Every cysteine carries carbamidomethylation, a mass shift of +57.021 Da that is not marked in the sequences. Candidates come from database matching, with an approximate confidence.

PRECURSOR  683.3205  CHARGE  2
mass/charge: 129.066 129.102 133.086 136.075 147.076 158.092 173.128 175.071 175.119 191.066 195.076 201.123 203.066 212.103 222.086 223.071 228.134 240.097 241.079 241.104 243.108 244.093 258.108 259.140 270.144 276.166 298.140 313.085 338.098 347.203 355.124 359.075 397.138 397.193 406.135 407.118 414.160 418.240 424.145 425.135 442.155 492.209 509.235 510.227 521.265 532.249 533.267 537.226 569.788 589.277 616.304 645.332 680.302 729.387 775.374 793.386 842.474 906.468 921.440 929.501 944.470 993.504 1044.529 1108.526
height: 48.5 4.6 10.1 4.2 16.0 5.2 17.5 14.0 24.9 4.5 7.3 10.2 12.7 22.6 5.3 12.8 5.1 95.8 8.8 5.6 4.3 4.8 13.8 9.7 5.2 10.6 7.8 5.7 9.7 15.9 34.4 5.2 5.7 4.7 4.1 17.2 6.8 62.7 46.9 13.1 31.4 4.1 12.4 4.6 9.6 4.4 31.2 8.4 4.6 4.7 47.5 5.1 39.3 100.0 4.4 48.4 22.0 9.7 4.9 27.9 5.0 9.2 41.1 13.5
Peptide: EQDSIIM(+15.99)DAATR
Confidence in the match: very high
Other candidates: none
Formula: C54H92N16O23S | Order not shown by the fragments: E1-Q2
Interpreted peaks: y1 = 175.119, y2 = 276.166, y3 = 347.203, y4 = 418.240, y5 = 533.267, y6 = 680.302, y7 = 793.386, y7++ = 397.193, y8 = 906.468, y9 = 993.504, y10 = 1108.526, b2 = 258.108, y1-NH3 = 158.092, y2-NH3 = 259.140, y6-CH4SO = 616.304, y7-CH4SO = 729.387, y7-H2O = 775.374, y8-CH4SO = 842.474, y9-CH4SO = 929.501, y10-CH4SO = 1044.529, b2-H2O = 240.097, b2-NH3 = 241.079, b3-H2O = 355.124, b4-H2O = 442.155, int(SI-CO) = 173.128, int(DS-CO) = 175.071, int(SI) = 201.123, int(DS) = 203.066, int(QD) = 244.093

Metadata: The protease here was trypsin. Recorded with HCD fragmentation (instrument: Q Exactive HF).